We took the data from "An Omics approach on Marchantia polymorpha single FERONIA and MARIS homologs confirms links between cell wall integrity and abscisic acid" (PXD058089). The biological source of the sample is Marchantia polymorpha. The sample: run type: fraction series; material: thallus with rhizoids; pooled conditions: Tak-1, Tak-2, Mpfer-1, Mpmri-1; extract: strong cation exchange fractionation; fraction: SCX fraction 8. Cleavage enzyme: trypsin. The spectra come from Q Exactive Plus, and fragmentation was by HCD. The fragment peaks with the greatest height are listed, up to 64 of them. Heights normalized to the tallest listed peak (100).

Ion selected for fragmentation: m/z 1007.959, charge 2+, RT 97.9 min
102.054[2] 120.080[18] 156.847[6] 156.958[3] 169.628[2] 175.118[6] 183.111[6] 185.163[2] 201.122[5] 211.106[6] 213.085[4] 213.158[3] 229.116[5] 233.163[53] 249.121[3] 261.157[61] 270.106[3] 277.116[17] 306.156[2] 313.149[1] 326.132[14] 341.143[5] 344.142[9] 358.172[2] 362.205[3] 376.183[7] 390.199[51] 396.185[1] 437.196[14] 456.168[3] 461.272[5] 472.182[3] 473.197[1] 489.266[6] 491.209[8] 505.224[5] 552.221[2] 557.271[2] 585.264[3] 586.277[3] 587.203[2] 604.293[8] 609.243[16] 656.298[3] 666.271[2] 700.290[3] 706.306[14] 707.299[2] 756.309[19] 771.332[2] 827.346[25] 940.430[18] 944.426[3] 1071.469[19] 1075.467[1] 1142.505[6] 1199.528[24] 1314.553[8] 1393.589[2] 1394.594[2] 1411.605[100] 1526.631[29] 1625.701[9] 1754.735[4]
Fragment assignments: 175.118 = y1 +R, 306.156 = y2 +M, 437.196 = y3 +M, 552.221 = y4 +D, 609.243 = y5 +G, 756.309 = y6 +F, 827.346 = y7 +A, 940.430 = y8 +L, 1071.469 = y9 +M, 1142.505 = y10 +A, 1199.528 = y11 +G, 1314.553 = y12 +D, 1411.605 = y13 +P, 706.306 = y13^2, 1526.631 = y14 +D, 1625.701 = y15 +V, 1754.735 = y16 +E, 261.157 = b2 +LF, 390.199 = b3 +E, 489.266 = b4 +V, 604.293 = b5 +D, 944.426 = b9, 1075.467 = b10 +M, 1393.589 = y13-18, 586.277 = b5-18, 233.163 = a2, 362.205 = a3, 461.272 = a4, 201.122 = internal-EV-28, 211.106 = internal-EV-18, 213.085 = internal-DP, 229.116 = internal-EV, 249.121 = internal-FE-28, 270.106 = internal-PDG, 277.116 = internal-FE, 326.132 = internal-EVD-18, 341.143 = internal-PDGA, 344.142 = internal-EVD, 358.172 = internal-FEV-18, 376.183 = internal-FEV, 472.182 = internal-PDGAM, 491.209 = internal-FEVD, 585.264 = internal-PDGAML, 102.054 = immonium E, 120.080 = immonium F, 1394.594 = y13-18+i
Best match: LFEVDPDGAMLAFGDMMR (99%)
Modifications: none | Bond coverage: 16 of 17 | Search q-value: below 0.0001 | From protein: Acyl-[acyl-carrier-protein] desaturase (AXG93_4548s1100, A0A176W9S2)